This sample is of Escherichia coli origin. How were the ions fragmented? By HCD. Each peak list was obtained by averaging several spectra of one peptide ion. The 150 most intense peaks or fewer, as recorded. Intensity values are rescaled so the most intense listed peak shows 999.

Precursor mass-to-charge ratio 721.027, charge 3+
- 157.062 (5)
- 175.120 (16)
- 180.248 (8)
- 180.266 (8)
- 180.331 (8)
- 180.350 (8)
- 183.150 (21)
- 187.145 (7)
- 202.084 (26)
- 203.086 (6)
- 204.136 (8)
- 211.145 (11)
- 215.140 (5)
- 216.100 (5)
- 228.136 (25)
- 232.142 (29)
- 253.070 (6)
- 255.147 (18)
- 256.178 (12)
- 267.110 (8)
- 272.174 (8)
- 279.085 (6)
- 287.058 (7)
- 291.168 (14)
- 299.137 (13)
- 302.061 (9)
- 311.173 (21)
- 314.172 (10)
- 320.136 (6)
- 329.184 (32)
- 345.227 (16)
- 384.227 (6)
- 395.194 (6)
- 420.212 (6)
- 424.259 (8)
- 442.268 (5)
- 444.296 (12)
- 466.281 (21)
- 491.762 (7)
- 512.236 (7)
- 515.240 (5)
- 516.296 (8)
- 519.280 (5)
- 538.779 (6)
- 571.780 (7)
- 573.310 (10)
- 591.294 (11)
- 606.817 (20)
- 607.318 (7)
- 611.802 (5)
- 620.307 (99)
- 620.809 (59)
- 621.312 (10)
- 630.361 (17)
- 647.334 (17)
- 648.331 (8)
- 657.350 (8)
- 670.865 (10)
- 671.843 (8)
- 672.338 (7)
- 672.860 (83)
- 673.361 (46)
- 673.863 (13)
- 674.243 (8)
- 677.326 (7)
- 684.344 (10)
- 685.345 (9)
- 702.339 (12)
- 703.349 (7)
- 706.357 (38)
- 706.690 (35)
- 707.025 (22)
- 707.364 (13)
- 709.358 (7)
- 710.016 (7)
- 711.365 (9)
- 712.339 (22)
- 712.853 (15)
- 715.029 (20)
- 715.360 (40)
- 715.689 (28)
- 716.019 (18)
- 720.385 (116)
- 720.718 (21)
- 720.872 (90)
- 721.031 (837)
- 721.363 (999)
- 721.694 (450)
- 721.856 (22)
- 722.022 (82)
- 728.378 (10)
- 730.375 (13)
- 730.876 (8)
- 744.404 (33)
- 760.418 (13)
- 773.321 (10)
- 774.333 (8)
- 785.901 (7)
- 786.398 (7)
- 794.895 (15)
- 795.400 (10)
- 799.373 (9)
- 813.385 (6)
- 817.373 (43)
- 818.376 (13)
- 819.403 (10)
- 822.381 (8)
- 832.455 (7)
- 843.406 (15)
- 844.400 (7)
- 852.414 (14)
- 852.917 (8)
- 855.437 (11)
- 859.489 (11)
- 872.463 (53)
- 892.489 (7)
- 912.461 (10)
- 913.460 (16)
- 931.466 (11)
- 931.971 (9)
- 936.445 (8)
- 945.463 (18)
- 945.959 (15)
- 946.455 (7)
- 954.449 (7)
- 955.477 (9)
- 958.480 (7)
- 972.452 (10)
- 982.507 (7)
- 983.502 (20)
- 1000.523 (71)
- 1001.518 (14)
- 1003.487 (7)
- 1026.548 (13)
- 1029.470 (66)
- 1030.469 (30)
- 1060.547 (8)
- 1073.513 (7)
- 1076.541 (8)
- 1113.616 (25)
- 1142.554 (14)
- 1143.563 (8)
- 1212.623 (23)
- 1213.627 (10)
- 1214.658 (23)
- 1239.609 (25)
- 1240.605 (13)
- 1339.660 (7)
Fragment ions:
ion	m/z
p^3 isotope	721.363
p^3	721.031
p^3 2nd isotope	721.694
y12^2	672.860
p^3 3rd isotope	722.022
y12^2 isotope	673.361
b7	817.373
p-17^3	715.360
p-17^3 isotope	715.689
p-18^3	715.029
b17^2	945.463
y2-17	255.147
p-17^3 2nd isotope	716.019
y1	175.120
y14^2	794.895
y15-18^2	843.406
b17^2 isotope	945.959
y15^2	852.414
b7 isotope	818.376
y13^2	730.375
y12^2 2nd isotope	673.863
b6	702.339
y5	591.294
b6-18	684.344
b5	573.310
y7	819.403
y14^2 isotope	795.400
b6-18 isotope	685.345
b7-18	799.373
y13^2 isotope	730.876
y2	272.174
y15^2 isotope	852.917
b17-18^2	936.445
b12^2	671.843
y8-17	958.480
b6 isotope	703.349
b14^2	785.901
b17^2 2nd isotope	946.455
b14^2 isotope	786.398
b12^2 isotope	672.338
Candidate: TSLRDEN[+0.9840]GQAIRVETSMPR
How sure: 99%
Other possibilities: nothing close
Bonds covered: 8 of 18
Source protein: N-ethylmaleimide reductase (nemA, P77258)
Organism: Escherichia coli
Order taken from the database: T1-R4, G8-R12, V13-E14, T15-M17